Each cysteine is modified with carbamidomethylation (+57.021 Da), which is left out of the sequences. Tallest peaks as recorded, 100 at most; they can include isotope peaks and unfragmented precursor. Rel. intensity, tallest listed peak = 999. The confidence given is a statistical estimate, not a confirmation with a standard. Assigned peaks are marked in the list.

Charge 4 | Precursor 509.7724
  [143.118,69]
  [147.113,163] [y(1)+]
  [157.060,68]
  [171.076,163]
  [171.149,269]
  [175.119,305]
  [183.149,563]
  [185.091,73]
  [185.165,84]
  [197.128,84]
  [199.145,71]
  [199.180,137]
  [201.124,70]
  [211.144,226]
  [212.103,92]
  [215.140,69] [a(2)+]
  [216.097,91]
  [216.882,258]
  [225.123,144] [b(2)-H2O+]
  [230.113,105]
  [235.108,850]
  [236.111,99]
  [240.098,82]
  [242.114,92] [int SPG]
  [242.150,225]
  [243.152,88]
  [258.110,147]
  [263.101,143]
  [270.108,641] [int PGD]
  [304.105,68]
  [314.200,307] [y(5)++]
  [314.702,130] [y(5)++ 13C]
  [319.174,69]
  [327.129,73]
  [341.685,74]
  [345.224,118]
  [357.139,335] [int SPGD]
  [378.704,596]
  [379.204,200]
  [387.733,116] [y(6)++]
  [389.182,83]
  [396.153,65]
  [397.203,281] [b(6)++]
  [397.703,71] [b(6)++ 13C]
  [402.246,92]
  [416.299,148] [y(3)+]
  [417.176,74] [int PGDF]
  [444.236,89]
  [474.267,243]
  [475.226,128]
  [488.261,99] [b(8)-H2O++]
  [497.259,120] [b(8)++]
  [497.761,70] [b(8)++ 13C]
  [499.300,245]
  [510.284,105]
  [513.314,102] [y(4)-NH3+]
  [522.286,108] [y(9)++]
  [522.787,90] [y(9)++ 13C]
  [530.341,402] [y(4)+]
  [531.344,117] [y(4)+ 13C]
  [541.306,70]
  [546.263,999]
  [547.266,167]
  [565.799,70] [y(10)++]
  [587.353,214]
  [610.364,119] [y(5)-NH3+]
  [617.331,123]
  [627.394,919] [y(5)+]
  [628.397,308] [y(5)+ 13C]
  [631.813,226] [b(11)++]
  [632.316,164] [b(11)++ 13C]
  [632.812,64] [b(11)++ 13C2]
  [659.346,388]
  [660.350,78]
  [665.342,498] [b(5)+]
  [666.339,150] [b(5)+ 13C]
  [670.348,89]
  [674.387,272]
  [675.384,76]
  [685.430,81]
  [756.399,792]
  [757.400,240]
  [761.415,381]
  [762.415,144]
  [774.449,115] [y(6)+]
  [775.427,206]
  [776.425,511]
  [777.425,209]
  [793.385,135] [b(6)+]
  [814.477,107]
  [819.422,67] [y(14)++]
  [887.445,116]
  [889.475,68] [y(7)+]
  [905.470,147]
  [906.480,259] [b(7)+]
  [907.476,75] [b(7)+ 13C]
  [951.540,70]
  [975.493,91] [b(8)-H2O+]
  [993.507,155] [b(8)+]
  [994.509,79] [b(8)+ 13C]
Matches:
  IEREHQISPGDFPNLRK (0.99)
Mods: none; Formula: C89H142N28O27; Error: +0.3 ppm; Cleavages seen: 11 of 16; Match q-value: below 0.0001; Source protein: EH domain-containing protein 1 (EHD1, Q5E9R3); Position in protein: 342-358; Species: Bos taurus; Observed mass: 2035.060 Da; Stretches of unproven order: I1-R3, E4-H5, P9-G10, L15-R16

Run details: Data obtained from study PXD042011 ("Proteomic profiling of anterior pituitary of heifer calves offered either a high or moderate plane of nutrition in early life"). Species sampled: Bos taurus. Conditions of this sample: material: anterior pituitary; time: 21 weeks of age. enzyme=trypsin. Measured on Q Exactive HF (HCD).